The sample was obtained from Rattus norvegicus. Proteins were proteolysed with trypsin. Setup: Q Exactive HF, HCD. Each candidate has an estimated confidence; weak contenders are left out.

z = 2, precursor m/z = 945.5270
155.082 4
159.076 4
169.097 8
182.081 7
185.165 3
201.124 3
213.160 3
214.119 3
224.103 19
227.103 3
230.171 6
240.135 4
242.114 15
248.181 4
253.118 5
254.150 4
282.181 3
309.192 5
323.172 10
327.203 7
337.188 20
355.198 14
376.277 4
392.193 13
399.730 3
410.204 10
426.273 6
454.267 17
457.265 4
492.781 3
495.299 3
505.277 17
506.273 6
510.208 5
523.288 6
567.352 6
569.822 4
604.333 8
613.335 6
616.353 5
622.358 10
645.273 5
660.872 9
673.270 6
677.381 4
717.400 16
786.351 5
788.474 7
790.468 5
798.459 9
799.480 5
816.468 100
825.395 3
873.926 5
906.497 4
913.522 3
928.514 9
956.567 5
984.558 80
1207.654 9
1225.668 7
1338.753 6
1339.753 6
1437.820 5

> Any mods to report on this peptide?
Yes, report a TMT 6/10/11-plex tag on the N-terminus.

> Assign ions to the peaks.
y1 at 182.081 | y2 at 253.118 | y9 at 906.497 | b4 at 616.353 | b5 at 717.400 | b6 at 816.468 | b7 at 913.522 | b8 at 984.558 | b11 at 1225.668 | b12 at 1338.753 | b13 at 1437.820 | b6-H2O at 798.459 | b11-H2O at 1207.654 | a6 at 788.474 | a8 at 956.567 | int(PG) at 155.082 | int(GT) at 159.076 | int(PA) at 169.097 | int(LV-CO) at 185.165 | int(TV) at 201.124 | int(LV) at 213.160 | int(PGS-H2O) at 224.103 | int(PGS) at 242.114 | int(PAPG) at 323.172 | int(PGSL) at 355.198 | int(PAPGS) at 410.204 | int(PGSLV) at 454.267 | int(PAPGSL) at 523.288 | int(PGSLVI) at 567.352 | intact tag at 230.171 | b12+i at 1339.753

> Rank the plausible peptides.
[TMT6plex]-VGTETVPAPGSLVISAY
Estimated confidence: high
Next best: none close